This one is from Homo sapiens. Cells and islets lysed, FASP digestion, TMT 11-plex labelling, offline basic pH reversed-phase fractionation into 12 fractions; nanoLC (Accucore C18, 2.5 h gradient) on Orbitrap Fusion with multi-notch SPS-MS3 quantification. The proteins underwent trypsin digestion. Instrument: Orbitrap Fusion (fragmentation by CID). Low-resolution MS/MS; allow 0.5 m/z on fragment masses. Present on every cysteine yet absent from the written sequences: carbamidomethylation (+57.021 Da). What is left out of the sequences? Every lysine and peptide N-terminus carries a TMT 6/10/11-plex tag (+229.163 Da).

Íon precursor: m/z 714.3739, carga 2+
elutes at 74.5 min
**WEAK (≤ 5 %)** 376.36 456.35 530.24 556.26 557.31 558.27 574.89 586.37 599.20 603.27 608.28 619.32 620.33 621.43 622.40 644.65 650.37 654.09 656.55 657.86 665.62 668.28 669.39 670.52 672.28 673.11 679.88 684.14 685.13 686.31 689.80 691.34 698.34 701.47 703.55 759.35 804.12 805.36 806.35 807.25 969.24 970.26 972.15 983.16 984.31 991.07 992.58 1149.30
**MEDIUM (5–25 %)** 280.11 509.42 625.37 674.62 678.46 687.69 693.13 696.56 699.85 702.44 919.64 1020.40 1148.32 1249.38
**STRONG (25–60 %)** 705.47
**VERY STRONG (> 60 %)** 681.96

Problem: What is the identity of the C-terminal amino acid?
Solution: Cysteine (C)

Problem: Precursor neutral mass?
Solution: 1426.733 Da, from (m/z − 1.00728) × 2.

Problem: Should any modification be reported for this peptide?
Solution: No modifications to list.

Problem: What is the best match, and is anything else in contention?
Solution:
- IIYGGSVTGATC	high, 99%

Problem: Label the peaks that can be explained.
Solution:
m/z 705.47: precursor-H2O++
m/z 919.64: b7
m/z 1148.32: b10
m/z 280.11: y2
m/z 1249.38: b11
m/z 1020.40: b8
m/z 972.15: y10
m/z 456.35: b2
m/z 1149.30: b10 M+1
m/z 608.28: y6
m/z 619.32: b3

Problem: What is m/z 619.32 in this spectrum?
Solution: That's b3 at m/z 619.32, in other words the first 3 residues (IIY), charge 1+.